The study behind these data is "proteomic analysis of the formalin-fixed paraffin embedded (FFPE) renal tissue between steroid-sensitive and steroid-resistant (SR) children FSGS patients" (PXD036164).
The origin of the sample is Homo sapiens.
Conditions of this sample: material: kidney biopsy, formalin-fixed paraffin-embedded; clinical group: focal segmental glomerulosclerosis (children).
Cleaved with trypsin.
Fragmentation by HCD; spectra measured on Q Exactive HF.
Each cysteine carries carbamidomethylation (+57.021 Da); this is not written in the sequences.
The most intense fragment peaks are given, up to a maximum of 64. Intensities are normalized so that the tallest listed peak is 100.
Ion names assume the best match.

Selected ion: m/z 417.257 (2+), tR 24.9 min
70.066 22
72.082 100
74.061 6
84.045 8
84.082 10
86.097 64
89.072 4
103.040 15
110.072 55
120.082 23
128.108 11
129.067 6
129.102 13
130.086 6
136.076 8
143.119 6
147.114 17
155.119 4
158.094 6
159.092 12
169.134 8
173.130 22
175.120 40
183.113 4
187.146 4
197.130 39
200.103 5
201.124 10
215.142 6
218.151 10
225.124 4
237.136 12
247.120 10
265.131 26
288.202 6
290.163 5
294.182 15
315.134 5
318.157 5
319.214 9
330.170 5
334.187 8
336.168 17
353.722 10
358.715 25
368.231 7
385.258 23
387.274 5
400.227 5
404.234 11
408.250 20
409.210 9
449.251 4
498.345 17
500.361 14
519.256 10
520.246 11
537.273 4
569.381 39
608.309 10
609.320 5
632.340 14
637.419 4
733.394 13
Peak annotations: 72.082 -> Imm-V | 86.097 -> Imm-L/I | 110.072 -> Imm-H | 175.120 -> y1 | 569.381 -> y5 | 265.131 -> b2 | 385.258 -> y3 | 70.066 -> Imm-P | 408.250 -> parent-H2O^2 | 498.345 -> y4 | 336.168 -> b3 | 237.136 -> a2 | 247.120 -> b2-H2O | 353.722 -> y6^2 | 368.231 -> y3-NH3 | 288.202 -> y2 | 158.094 -> y1-NH3 | 318.157 -> b3-H2O | 449.251 -> b4
Peptide: [+27.9949]-VHAIPLR
Probability: 0.85
PTMs: formylation on the N-terminus
Monoisotopic mass: 832.4919 Da
Intensity explained: 52%
Bonds covered: 6 of 6
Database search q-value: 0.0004